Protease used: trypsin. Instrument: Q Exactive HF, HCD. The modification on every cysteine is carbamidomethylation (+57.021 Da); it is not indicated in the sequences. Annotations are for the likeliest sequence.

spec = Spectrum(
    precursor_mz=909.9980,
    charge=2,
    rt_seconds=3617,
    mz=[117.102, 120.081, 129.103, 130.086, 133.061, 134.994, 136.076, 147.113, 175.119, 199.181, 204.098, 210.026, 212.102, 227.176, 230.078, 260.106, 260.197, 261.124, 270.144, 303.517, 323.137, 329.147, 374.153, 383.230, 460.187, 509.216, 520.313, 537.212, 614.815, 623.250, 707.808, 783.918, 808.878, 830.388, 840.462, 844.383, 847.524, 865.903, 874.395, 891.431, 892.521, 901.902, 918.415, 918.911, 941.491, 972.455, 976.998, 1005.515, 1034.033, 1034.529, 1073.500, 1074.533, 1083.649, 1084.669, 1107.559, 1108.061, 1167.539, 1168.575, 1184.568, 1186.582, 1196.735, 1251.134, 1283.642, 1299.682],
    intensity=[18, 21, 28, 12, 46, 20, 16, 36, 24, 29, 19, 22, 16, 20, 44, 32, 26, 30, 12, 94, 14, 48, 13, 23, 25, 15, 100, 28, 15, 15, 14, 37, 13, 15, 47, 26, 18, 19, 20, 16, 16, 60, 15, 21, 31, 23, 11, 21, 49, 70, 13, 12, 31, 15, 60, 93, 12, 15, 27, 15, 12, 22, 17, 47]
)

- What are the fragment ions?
  y1 147.11
y2 260.20
y4 520.31
y7 847.52
y9 1083.65
y10 1196.74
b2 230.08
b3 329.15
b4 460.19
b5 623.25
b8 972.46
b9 1073.50
b10 1186.58
b11 1299.68
y1-H2O 129.10
y1-NH3 130.09
b10-H2O 1168.58
immonium Y 136.08

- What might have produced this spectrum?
  DNVMYIHVTLIPYIK
Confidence: confident

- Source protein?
  CTP synthase (pyrG, A0A3D9HTT2, Cohnella phaseoli), residues 168 to 182 (shared; other genes: 1).

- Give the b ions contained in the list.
  b2, b3, b4, b5, b8, b9, b10 and b11.